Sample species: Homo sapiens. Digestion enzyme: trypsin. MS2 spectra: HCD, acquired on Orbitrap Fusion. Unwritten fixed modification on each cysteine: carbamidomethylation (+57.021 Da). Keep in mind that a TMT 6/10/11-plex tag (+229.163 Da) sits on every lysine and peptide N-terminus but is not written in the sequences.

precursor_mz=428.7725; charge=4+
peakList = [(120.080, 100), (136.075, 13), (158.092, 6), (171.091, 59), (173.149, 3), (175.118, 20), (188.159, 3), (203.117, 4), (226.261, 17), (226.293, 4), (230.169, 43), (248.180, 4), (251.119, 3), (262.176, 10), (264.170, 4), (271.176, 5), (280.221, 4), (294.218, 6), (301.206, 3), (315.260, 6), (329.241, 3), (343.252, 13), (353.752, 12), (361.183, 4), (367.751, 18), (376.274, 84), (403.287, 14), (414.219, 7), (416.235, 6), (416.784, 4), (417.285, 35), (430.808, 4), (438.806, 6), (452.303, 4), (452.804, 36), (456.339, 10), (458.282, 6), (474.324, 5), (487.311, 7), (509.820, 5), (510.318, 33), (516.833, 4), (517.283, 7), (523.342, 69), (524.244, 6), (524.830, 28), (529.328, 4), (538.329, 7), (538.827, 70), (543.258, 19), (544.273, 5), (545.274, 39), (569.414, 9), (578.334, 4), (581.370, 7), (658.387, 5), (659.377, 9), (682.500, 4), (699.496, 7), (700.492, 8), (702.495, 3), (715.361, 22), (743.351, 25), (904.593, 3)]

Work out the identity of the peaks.
F immonium 120.080
cleaved tag 230.169
y2++ 262.176
b1++ 294.218
b2++ 367.751
y1 376.274
b3++ 417.285
b4++ 452.804
b5++ 510.318
y2 523.342
b6++ 538.827
b4 904.593

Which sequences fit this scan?
KFVADGIFK (confidence 0.99)

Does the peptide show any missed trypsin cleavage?
1, after K1.

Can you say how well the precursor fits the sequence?
The calculated value is m/z 428.7733, and the resulting error is -1.9 ppm.

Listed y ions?
y1 and y2.

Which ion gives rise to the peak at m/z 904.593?
The signal at m/z 904.593 corresponds to b4, namely the first 4 residues (KFVA), charge 1+.